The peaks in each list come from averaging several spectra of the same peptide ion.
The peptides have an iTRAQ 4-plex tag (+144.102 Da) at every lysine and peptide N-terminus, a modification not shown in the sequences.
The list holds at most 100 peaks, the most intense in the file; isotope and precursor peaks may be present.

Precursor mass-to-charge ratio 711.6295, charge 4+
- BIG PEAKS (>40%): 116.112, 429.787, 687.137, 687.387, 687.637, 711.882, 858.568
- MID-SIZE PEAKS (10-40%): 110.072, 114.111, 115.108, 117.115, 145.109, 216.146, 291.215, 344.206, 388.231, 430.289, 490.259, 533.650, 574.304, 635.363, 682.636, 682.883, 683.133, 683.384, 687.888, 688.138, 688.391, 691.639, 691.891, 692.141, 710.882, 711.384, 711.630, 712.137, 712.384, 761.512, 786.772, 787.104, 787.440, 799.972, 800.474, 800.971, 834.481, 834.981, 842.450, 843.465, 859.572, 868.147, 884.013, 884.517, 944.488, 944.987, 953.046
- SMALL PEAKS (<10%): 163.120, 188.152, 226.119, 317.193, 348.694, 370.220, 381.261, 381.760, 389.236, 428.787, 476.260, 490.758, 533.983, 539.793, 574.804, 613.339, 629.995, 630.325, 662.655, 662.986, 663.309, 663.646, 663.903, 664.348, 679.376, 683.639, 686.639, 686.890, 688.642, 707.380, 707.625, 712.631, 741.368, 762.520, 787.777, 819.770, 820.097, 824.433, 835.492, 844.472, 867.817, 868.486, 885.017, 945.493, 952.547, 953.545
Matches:
- ATAPQTQHVS[Phospho]PMRQVEPPTKK (0.99)
Molecular formula: C112[13C]9H204N34[15N]3O37PS; Explained intensity: 74%; Backbone bonds with an ion: 11 of 20; Protein: Elongation factor 1-delta (Eef1d, P57776); Protein positions: 124-144; Taxon: Mus musculus
Interpreted peaks:
- y(1), 291.215
- y(4), 761.512
- y(4)^2, 381.261
- y(5), 858.568
- y(5)^2, 429.787
- y(11)^2, 799.972
- y(11)^3, 533.650
- b(1), 216.146
- b(2), 317.193
- b(3), 388.231
- b(5), 613.339
- b(7), 842.450
- b(8)^2, 490.259
- b(9)^2, 539.793
- b(16)^3, 662.655
- y(12)-98^2, 834.481
- y(13)-98^2, 884.013
- y(14)-98^2, 952.547
- b(3)-18, 370.220
- b(7)-18, 824.433
- b(10)-98^2, 574.304
- b(11)-17^2, 663.309
- b(16)-98^2, 944.488
- a(1), 188.152
- precursor-98^4, 687.137
- precursor-17^4, 707.380
- precursor^4, 711.630
- PQ internal, 226.119
- PMRQVE internal, 741.368
- immonium H, 110.072
- intact tag, 145.109
- tag reporter, 114.111
- tag reporter, 115.108
- tag reporter, 116.112
- tag reporter, 117.115
- y(4)^2 M+1, 381.760
- b(3) M+1, 389.236
- y(5)^2 M+1, 430.289
- b(8)^2 M+1, 490.758
- y(11)^3 M+1, 533.983
- b(10)-98^2 M+1, 574.804
- b(16)^3 M+1, 662.986
- precursor-98^4 M+1, 687.387
- precursor-98^4 M+2, 687.637
- precursor-98^4 M+3, 687.888
- precursor-17^4 M+1, 707.625
- precursor^4 M+1, 711.882
- precursor^4 M+2, 712.137
- precursor^4 M+3, 712.384
- y(4) M+1, 762.520
- y(11)^2 M+1, 800.474
- y(11)^2 M+2, 800.971
- y(12)-98^2 M+1, 834.981
- y(12)-98^2 M+2, 835.492
- b(7) M+1, 843.465
- b(7) M+2, 844.472
- y(5) M+1, 859.572
- y(13)-98^2 M+1, 884.517
- y(13)-98^2 M+2, 885.017
- b(16)-98^2 M+1, 944.987
- b(16)-98^2 M+2, 945.493
- y(14)-98^2 M+1, 953.046
- y(14)-98^2 M+2, 953.545

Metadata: Source organism: Mus musculus. Fragmentation by HCD.